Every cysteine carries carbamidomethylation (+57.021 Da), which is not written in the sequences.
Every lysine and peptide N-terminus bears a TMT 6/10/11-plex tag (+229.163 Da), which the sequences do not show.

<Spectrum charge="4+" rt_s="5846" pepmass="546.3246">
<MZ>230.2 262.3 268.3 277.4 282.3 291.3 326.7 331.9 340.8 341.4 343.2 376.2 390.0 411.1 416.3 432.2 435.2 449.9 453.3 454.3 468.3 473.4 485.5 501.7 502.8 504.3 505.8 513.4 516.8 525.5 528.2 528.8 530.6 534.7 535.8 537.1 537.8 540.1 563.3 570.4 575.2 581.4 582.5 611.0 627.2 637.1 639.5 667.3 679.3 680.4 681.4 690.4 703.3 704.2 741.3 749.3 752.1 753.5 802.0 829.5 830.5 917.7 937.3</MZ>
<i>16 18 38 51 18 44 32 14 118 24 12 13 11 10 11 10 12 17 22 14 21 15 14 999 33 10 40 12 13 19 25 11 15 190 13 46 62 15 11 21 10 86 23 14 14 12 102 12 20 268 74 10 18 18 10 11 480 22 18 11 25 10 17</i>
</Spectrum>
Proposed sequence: HTIVPQGALEEVFKR [99%]
Molecular formula: C94[13C]8H166N24[15N]2O26
Precursor error: +0.8 ppm
Matched intensity: 72%
Backbone bonds with an ion: 4 of 14
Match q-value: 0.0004
Observed mass: 2181.269 Da
Marked peaks: 639.5 is y9^2, 752.1 is y11^2, 501.7 is y11^3, 534.7 is y12^3, 468.3 is b2, 581.4 is b3, 291.3 is b3^2, 680.4 is b4, 340.8 is b4^2, 453.3 is b6^2, 582.5 is b3 M+1, 681.4 is b4 M+1

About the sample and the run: The analysed material came from Paratrimastix pyriformis. Proteolytic enzyme: trypsin. Spectra from Orbitrap Fusion, fragmentation method CID. Fragment tolerance: 0.5 m/z.